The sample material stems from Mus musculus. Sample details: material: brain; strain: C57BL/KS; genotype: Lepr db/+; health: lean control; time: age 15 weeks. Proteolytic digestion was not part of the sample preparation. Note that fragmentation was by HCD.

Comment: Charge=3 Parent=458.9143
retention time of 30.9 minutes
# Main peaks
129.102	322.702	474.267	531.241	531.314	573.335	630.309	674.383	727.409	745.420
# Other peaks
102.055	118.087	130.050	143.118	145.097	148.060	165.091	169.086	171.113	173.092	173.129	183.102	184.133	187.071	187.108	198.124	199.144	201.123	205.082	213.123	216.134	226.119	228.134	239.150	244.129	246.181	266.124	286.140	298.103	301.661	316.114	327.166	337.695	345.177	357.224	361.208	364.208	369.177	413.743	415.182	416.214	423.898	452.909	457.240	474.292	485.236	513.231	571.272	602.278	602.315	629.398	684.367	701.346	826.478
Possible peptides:
- SKEADVATVRLGE 0.99
PTMs: none
Formula: C57H99N17O22
Calculated mass: 1373.7151 Da
Mass error: +4.4 ppm
Share of listed intensity explained: 58%
Backbone bonds with an ion: 10 of 12
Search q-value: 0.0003
Source protein: Secretogranin-1 (Chgb, P16014)
Location: 318-330
Species: Mus musculus
Order not fixed by the main ion series: S1-K2, R10-L11
Assignments: 148.060 is y1; 205.082 is y2; 474.267 is y4; 573.335 is y5; 674.383 is y6; 337.695 is y6²⁺; 745.420 is y7; 216.134 is b2; 345.177 is b3; 173.092 is b3²⁺; 416.214 is b4; 531.241 is b5; 266.124 is b5²⁺; 630.309 is b6; 701.346 is b7; 130.050 is y1-H2O; 187.071 is y2-H2O; 457.240 is y4-NH3; 727.409 is y7-H2O; 364.208 is y7-H2O²⁺; 826.478 is y8-H2O; 413.743 is y8-H2O²⁺; 198.124 is b2-H2O; 327.166 is b3-H2O; 513.231 is b5-H2O; 602.315 is a6; 452.909 is prec-H2O³⁺; 143.118 is internal VA-CO; 171.113 is internal VA; 173.129 is internal TV-CO; 201.123 is internal TV; 286.140 is internal ADV; 298.103 is internal EAD-H2O; 316.114 is internal EAD; 357.224 is internal TVR; 415.182 is internal EADV; 102.055 is immonium E